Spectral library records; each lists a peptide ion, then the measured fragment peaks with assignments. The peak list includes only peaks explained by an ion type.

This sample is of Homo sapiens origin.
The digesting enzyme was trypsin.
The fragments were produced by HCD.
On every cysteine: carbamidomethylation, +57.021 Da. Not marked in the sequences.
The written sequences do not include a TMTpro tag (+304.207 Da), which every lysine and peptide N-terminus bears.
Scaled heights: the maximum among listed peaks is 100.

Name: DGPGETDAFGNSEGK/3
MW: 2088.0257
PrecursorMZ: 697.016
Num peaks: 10
120.081 100 Imm-F
305.216 32 cleaved tag
420.242 45 b1
451.321 77 y1
477.263 38 b2
508.343 90 y2
631.340 34 b4
637.385 23 y3
760.380 30 b5
976.455 20 b7
How sure: high, 99%